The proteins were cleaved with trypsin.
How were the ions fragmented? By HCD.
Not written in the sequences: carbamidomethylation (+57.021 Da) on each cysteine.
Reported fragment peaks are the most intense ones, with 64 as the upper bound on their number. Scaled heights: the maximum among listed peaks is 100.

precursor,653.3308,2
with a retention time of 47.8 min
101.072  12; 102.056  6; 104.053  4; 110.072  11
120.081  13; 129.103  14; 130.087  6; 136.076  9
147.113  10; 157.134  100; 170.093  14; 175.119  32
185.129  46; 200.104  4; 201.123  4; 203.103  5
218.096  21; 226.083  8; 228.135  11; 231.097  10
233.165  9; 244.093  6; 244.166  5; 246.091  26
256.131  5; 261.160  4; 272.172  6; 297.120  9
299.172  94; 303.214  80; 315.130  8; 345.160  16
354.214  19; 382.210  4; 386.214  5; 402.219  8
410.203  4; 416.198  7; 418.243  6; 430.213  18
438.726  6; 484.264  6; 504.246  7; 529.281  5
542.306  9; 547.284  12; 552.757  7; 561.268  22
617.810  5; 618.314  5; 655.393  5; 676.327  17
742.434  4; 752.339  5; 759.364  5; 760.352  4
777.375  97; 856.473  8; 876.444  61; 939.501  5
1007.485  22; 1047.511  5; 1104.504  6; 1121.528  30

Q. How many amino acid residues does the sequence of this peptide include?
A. Its length is 11 residues.

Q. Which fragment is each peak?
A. 175.119 (y1+), 303.214 (y2+), 418.243 (y3+), 547.284 (y4+), 676.327 (y5+), 777.375 (y6+), 876.444 (y7+), 438.726 (y7++), 1007.485 (y8+), 504.246 (y8++), 1121.528 (y9+), 561.268 (y9++), 617.810 (y10++), 185.129 (b2+), 299.172 (b3+), 430.213 (b4+), 529.281 (b5+), 760.352 (y6-NH3+), 1104.504 (y9-NH3+), 552.757 (y9-NH3++), 157.134 (a2+), 402.219 (a4+), 201.123 (int(VT)), 203.103 (int(TE-CO)), 218.096 (int(NM-CO)), 228.135 (int(IN)), 231.097 (int(TE)), 246.091 (int(NM)), 345.160 (int(NMV)), 102.056 (E immonium), 104.053 (M immonium), 618.314 (y10++ M+1)

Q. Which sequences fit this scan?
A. AINMVTEEDKR
Confidence: 90%

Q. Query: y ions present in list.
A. y1, y2, y3, y4, y5, y6, y7, y8, y9 and y10.

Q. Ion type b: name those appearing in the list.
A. b2, b3, b4 and b5.

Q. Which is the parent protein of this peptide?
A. Eukaryotic initiation factor 4A-I (EIF4A1, P60842), residues 372 to 382.